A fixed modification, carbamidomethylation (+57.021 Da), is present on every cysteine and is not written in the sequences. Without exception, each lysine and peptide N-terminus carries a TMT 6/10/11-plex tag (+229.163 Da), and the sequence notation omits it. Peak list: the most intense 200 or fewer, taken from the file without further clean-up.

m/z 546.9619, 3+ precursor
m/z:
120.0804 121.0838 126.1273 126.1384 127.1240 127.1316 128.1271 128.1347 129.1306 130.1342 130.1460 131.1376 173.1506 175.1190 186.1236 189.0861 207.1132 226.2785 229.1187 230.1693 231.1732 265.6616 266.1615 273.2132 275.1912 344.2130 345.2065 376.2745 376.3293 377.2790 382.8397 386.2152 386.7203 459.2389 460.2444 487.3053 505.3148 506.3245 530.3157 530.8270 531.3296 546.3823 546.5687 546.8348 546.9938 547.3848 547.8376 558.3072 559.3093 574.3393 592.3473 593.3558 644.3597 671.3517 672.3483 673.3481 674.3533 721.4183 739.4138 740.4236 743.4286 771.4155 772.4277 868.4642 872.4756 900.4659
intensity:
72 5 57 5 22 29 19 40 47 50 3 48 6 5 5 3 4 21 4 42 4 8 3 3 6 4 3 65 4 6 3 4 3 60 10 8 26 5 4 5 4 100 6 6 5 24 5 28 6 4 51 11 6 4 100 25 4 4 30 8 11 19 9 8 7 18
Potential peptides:
  NDVNVEFSEK (99%)
Calculated monoisotopic mass: 1637.8666 Da | Mass error: -1.7 ppm | Protein match: Protein SGT1 homolog (SUGT1, Q9Y2Z0) | Taxon: Homo sapiens | Observed mass: 1637.864 Da
Ions assigned:
- imm(F), 120.0804
- imm(F) isotope, 121.0838
- reporter ion, 126.1273
- reporter ion, 127.1240
- reporter ion, 127.1316
- reporter ion, 128.1271
- reporter ion, 128.1347
- reporter ion, 129.1306
- reporter ion, 130.1342
- reporter ion, 130.1460
- reporter ion, 131.1376
- int VE, 229.1187
- whole tag, 230.1693
- whole tag isotope, 231.1732
- b1, 344.2130
- y1, 376.2745
- y1 isotope, 377.2790
- b2, 459.2389
- b2 isotope, 460.2444
- y2-H2O, 487.3053
- y2, 505.3148
- a3, 530.3157
- b3, 558.3072
- b3 isotope, 559.3093
- y3-H2O, 574.3393
- y3, 592.3473
- y3 isotope, 593.3558
- b4, 672.3483
- b4 isotope, 673.3481
- b4 2nd isotope, 674.3533
- y4, 739.4138
- y4 isotope, 740.4236
- b5, 771.4155
- y5, 868.4642
- b6, 900.4659

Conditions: The sample material stems from Homo sapiens. Recorded for this sample: strain: SaOS-2; material: osteosarcoma cells; tmt mix: MST4 overexpression and empty vector control, three replicates each. Digestion was done with trypsin. The mass spectrometer used was Orbitrap Fusion, with HCD as the fragmentation method.